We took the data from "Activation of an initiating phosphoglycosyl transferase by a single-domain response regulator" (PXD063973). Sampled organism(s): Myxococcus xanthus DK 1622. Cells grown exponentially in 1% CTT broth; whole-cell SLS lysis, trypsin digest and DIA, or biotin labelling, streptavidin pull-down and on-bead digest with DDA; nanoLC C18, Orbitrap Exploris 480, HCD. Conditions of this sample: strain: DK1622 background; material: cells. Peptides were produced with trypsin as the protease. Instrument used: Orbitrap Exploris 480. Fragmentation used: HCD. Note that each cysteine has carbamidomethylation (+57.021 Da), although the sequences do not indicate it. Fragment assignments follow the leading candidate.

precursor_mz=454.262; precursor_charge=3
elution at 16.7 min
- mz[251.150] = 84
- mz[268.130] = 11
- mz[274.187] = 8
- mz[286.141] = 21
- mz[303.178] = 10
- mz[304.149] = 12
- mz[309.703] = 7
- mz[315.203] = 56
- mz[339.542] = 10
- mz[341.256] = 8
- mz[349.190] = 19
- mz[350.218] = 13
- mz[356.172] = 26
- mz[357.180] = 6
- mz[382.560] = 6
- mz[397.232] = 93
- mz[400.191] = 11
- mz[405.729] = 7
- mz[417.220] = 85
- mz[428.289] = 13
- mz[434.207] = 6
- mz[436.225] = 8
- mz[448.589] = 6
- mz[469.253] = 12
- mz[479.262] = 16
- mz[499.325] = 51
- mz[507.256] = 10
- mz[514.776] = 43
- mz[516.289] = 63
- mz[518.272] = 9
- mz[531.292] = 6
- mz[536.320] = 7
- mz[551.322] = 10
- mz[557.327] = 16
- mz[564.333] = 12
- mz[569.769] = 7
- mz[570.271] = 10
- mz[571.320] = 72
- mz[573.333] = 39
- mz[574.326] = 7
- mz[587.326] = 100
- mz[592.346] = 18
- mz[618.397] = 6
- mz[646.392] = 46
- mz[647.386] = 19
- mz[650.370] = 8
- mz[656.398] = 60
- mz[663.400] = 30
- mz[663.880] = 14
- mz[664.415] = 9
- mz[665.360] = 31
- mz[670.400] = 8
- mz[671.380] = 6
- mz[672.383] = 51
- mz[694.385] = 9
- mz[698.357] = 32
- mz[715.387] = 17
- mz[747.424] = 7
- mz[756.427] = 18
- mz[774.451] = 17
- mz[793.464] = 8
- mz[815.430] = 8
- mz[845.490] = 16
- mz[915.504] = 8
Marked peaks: 303.178 (y2+ +QR), 417.220 (y3+ +N), 516.289 (y4+ +V), 587.326 (y5+ +A), 715.387 (y6+ +Q), 341.256 (b3+ +KLV), 499.325 (b5+ +TG), 646.392 (b6+ +F), 774.451 (b7+ +Q), 845.490 (b8+ +A), 400.191 (y3-NH3+), 698.357 (y6-NH3+), 618.397 (a6+), 448.589 (parent-NH3+++), 434.207 (TGFQ internal)
Best match: KLVTGFQAVNQR (confidence 0.99)
Monoisotopic mass: 1359.7623 Da | Backbone bonds with an ion: 7 of 11 | Source protein: 3-hydroxyacyl-CoA dehydrogenase (MXAN_5136, Q1D233) | Measured neutral mass: 1359.764 Da | Residues the ladder does not order: K1-V3, T4-G5, Q11-R12
Apparently also in the isolation window: LHVEIPAK, 2+, precursor 453.77. Ions: 251.150 (b2+), 315.203 (y3+), 350.218 (b3+), 428.289 (y4+), 479.262 (b4+), 557.327 (y5+), 592.346 (b5+), 656.398 (y6+)